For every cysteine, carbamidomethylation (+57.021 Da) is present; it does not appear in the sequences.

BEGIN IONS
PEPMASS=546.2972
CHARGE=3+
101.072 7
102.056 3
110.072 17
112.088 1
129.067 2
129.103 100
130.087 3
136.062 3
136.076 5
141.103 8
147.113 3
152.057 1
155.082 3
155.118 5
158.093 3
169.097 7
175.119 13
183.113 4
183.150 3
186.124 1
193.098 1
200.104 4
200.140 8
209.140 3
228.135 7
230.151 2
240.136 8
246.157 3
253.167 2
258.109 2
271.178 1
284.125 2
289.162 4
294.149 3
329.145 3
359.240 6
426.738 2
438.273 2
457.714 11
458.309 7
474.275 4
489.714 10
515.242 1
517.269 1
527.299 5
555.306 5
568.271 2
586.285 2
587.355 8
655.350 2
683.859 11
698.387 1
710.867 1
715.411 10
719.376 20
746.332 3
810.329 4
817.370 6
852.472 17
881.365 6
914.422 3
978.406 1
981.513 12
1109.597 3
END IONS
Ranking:
1. AKAGAEKEHQEVLAR (99%)
Formula: C69H117N23O23 | Error: +0.3 ppm | Share of listed intensity explained: 43% | Protein match: Eukaryotic translation initiation factor 3 subunit A (eif3a, Q7RWT1) | Position in protein: 591-605 | Species: Neurospora crassa | Observed mass: 1635.870 Da | Stretches of unproven order: A1-K2, A5-E6
Fragment annotation: [(101.072, "imm Q"), (102.056, "imm E"), (110.072, "imm H"), (112.088, "imm R-NH3"), (158.093, "y1-NH3"), (175.119, "y1"), (183.113, "b2-NH3"), (200.104, "int. AGA"), (200.140, "b2"), (246.157, "y2"), (253.167, "b3-H2O"), (258.109, "int. GAE"), (271.178, "b3"), (329.145, "int. AGAE"), (359.240, "y3"), (426.738, "y7^2"), (458.309, "y4"), (555.306, "y9^2"), (587.355, "y5"), (655.350, "y11^2"), (683.859, "y12^2"), (698.387, "y6-NH3"), (710.867, "y13-NH3^2"), (715.411, "y6"), (719.376, "y13^2"), (852.472, "y7"), (981.513, "y8"), (1109.597, "y9")]

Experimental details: Sample species: Neurospora crassa. Sample conditions: strain: FGSC 2489; genotype: wild type; medium: Vogel's salts, pre-grown on 2% sucrose; treatment: cellobiose; dose: 0.5%; time: 2 minute. Enzyme used for proteolysis: trypsin. Instrument used: Q Exactive.